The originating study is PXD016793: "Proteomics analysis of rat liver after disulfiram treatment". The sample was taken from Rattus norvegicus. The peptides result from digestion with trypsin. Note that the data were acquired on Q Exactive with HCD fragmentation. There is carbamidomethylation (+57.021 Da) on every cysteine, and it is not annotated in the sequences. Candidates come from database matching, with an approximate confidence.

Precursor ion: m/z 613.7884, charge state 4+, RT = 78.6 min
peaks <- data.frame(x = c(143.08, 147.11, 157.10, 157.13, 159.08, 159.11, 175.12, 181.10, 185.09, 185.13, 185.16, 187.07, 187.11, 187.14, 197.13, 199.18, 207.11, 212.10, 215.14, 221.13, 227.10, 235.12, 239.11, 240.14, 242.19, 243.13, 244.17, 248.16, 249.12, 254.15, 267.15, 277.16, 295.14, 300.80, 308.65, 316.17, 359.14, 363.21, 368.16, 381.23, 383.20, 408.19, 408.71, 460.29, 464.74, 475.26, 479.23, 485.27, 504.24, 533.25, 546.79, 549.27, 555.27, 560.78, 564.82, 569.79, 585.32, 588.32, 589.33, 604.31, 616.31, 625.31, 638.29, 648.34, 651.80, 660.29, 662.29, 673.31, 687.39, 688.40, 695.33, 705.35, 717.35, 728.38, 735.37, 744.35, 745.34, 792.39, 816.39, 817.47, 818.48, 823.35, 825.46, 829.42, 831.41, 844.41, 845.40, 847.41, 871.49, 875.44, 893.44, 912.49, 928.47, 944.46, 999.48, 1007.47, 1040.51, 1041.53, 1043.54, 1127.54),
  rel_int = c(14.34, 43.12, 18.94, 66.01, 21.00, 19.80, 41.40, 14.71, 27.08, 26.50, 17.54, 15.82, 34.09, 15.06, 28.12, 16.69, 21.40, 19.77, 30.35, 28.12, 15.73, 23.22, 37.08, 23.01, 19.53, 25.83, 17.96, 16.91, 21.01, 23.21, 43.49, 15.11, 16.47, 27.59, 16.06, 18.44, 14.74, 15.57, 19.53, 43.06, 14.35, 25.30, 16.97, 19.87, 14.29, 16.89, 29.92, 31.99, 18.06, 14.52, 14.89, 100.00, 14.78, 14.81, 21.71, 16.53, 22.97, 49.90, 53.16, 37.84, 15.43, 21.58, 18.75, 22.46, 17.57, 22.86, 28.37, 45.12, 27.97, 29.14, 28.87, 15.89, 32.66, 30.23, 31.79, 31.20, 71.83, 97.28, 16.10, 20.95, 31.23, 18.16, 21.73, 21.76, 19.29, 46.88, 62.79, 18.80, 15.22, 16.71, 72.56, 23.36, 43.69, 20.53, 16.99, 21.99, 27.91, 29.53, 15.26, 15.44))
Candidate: FFTHEPQDIHHFSPM[+15.9949]GFPHK (highly likely)
Modifications: oxidation on M15
Elemental formula: C115H154N30O29S
Theoretical neutral mass: 2451.1219 Da
Precursor mass error: +1.1 ppm
Bond coverage: 9 of 19
Protein: Clusterin (Clu, P05371)
Taxon: Rattus norvegicus
Neutral mass: 2451.124 Da
Order not shown by the fragments: T3-H4, Q7-H11, F12-S13, P14-M15, G16-F17, P18-H19
Peak labels: y1+ = 147.11, a2+ = 267.15, b2+ = 295.14, y3-H2O+ = 363.21, y3+ = 381.23, b4+ = 533.25, y5+ = 585.32, b5+ = 662.29, b11++ = 695.33, y12-NH3++ = 717.35, y7+ = 829.42, y14++ = 847.41